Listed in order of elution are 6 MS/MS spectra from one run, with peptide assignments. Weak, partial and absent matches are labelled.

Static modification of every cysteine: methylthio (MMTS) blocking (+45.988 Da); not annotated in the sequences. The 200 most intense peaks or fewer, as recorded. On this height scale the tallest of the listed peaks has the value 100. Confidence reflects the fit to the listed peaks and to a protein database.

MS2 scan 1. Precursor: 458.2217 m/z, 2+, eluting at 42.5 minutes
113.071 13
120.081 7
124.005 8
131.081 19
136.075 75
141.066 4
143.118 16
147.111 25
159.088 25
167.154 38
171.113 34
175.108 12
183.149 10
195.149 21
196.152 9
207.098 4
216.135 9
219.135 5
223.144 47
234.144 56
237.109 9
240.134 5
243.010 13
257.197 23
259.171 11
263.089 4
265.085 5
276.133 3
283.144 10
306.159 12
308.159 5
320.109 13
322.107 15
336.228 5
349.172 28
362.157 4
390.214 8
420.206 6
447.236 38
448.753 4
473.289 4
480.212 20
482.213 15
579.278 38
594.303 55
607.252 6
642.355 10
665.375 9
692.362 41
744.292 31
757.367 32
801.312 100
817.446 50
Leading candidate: GTYFGGWK
How sure: 85%
PTMs: none; Elemental formula: C45H58N10O11; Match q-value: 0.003; Neutral mass: 914.429 Da; Order not fixed by the main ion series: G1-T2, G6-W7
Identified fragments:
120.081 imm. F
131.081 a2
136.075 imm. Y
141.066 b2-H2O
147.111 y1
390.214 y3
447.236 y4
594.303 y5
757.367 y6

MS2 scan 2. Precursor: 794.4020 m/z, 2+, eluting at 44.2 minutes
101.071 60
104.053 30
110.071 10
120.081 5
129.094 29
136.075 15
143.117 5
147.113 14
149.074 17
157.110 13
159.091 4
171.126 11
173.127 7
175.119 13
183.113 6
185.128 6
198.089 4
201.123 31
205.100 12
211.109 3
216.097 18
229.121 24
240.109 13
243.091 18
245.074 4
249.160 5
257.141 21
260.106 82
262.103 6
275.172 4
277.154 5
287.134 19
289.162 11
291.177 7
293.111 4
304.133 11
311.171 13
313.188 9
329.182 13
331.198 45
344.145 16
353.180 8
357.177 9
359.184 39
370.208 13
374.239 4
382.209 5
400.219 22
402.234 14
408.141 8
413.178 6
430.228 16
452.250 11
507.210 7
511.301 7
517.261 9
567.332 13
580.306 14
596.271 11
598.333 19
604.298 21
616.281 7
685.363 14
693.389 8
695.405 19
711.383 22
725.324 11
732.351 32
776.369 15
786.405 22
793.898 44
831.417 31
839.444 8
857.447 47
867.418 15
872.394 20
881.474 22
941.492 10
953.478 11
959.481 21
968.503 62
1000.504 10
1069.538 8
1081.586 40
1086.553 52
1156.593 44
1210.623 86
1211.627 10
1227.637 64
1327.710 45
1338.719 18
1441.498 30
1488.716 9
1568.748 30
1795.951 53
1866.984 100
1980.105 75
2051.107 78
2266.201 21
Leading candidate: VDEYLSWQHAAIR
How sure: 90%
PTMs: none; Elemental formula: C72H106N20O21; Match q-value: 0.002; Neutral mass: 1586.789 Da; Order not fixed by the main ion series: D2-E3, H9-I12
Identified fragments:
101.071 imm. Q
110.071 imm. H
136.075 imm. Y
157.110 y1-H2O
159.091 imm. W
175.119 y1
344.145 b3
507.210 b4
567.332 y5
695.405 y6
881.474 y7
968.503 y8
1081.586 y9
1227.637 y10-NH3
1488.716 y12

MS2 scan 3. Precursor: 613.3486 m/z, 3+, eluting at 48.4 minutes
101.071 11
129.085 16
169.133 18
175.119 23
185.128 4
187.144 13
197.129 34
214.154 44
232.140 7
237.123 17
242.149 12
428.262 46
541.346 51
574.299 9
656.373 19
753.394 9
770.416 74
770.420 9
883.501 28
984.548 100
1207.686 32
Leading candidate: not identified
Neutral mass: 1837.024 Da

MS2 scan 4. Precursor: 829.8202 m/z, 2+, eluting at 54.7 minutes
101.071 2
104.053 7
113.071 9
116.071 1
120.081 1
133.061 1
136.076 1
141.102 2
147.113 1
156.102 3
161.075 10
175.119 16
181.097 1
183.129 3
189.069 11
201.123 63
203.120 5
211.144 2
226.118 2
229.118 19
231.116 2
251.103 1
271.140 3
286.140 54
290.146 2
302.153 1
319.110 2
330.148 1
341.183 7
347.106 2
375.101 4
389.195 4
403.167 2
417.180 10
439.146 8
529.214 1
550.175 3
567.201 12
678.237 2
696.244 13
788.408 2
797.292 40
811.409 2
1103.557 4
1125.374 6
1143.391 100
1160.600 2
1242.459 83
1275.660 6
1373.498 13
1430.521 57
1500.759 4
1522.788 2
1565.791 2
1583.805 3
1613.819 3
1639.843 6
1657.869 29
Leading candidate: VEGMCEEEMREDR
How sure: 35%
Neutral mass: 1657.626 Da
Identified fragments:
104.053 imm. M
161.075 internal-GM-CO
175.119 y1
189.069 internal-GM
201.123 a2
229.118 b2
286.140 b3
290.146 y2
417.180 b4
1242.459 y9
1373.498 y10
1430.521 y11

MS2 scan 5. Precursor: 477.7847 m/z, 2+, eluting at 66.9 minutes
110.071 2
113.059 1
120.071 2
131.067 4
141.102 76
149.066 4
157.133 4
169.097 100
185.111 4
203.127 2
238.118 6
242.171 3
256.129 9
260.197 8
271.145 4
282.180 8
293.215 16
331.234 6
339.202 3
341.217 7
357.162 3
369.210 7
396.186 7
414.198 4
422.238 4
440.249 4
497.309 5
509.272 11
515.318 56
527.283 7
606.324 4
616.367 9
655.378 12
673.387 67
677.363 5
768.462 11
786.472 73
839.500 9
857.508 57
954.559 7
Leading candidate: no peptide assigned
Neutral mass: 953.555 Da

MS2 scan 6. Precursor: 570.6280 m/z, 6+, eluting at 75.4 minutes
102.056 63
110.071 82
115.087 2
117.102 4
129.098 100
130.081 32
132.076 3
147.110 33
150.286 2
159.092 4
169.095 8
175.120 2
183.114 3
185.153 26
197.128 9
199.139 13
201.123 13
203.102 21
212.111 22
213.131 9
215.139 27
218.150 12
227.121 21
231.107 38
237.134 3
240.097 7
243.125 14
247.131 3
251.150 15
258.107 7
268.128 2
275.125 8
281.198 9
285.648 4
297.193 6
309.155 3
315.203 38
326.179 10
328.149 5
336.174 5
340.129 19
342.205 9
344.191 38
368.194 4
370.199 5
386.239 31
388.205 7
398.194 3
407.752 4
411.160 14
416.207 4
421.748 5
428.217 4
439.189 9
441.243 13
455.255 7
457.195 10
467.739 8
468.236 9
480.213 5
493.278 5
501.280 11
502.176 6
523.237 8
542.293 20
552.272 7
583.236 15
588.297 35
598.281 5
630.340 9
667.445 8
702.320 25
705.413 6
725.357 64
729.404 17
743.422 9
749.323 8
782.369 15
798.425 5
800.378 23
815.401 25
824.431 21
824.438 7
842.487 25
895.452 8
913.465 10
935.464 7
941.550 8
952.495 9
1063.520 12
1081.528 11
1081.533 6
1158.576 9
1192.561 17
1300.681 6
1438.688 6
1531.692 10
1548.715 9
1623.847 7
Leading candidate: TKNPETEIVEILHHLVQNNQEQVHSDAPAK
How sure: 99%
PTMs: none; Elemental formula: C147H236N44O50; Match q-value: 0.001; Neutral mass: 3417.724 Da; Order not fixed by the main ion series: T1-N3, V9-Q20, S25-D26
Identified fragments:
102.056 imm. E
110.071 imm. H
147.110 y1
201.123 y2-NH3
218.150 y2
285.648 b5²⁺
297.193 y3-H2O
315.203 y3
326.179 b3-H2O
328.149 internal-PET
336.174 b6²⁺
342.205 internal-EIV
344.191 b3
386.239 y4
411.160 internal-HSDA
441.243 b4
457.195 internal-PETE
467.739 y9-H2O²⁺
468.236 y9-NH3²⁺
493.278 internal-EILH
552.272 b5-H2O
588.297 y6
725.357 y7
782.369 b7-H2O
800.378 b7
824.431 y8
895.452 b8-H2O
913.465 b8
935.464 y9-NH3
952.495 y9
1063.520 y10-H2O
1081.528 y10
1192.561 y11-NH3
1548.715 y14-NH3
1623.847 b14-H2O

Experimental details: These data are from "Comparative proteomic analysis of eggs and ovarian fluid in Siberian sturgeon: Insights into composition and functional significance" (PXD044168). Origin (species): Acipenser baerii. Proteins were cut into peptides with trypsin. Instrument for these spectra: Orbitrap Exploris 480.